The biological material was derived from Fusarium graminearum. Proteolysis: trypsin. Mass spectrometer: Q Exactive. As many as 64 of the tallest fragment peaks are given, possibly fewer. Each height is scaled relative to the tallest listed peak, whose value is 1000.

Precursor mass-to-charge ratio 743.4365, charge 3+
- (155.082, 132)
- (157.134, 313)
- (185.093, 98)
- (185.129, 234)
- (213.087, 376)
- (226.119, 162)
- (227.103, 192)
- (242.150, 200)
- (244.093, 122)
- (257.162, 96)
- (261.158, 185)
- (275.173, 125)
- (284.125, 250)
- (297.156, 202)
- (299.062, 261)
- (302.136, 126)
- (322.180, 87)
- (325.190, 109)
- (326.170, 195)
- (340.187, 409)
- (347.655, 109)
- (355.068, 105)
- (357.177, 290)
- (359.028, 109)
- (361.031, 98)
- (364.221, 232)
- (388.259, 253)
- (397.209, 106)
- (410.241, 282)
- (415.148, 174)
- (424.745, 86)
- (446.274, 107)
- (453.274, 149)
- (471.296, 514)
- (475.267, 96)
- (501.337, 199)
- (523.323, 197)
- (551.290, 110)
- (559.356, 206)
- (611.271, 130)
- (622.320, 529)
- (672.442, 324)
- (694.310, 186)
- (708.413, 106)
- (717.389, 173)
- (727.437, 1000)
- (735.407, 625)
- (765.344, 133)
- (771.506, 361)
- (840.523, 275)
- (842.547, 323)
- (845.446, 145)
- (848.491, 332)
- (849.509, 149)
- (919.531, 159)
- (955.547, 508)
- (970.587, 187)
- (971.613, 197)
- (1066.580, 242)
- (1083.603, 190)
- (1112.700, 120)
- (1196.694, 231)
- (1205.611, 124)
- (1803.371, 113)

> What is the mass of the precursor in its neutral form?
Applying (m/z − 1.00728) × 3 yields 2227.288 Da.

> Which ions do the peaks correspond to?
{"a2": 157.134, "b2": 185.129, "internal PAG": 226.119, "internal GAL": 242.150, "y2-18": 257.162, "y2": 275.173, "internal PAGA": 297.156, "internal LPE-18": 322.180, "internal IPD": 326.170, "internal LPE": 340.187, "internal LQD": 357.177, "y6^2+": 364.221, "y3": 388.259, "b4": 397.209, "internal PAGAL": 410.241, "internal LPEI": 453.274, "y4": 501.337, "internal PAGALI": 523.323, "b8-18": 717.389, "y6": 727.437, "b8": 735.407, "y7": 840.523, "b10": 919.531, "y8": 955.547, "y9-17": 1066.580, "y9": 1083.603, "y10": 1196.694}

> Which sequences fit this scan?
AIPDLPAGALILQDLPEIIQK [high]; else AIPDLPAGLAILQDLPEIIQK [very low]
Two adjacent residues could be the other way round.

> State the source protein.
O-methyltransferase C-terminal domain-containing protein (FUG_LOCUS18640, A0A4E9DRA1, Gibberella zeae), residues 286 to 306; it is shared, with other genes numbering 1.

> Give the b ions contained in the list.
b2, b4, b8 and b10.

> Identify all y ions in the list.
y2, y3, y4, y6, y7, y8, y9 and y10.

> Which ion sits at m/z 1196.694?
The peak at m/z 1196.694 is assigned to y10, which represents the last 10 residues (LQDLPEIIQK), charge 1+.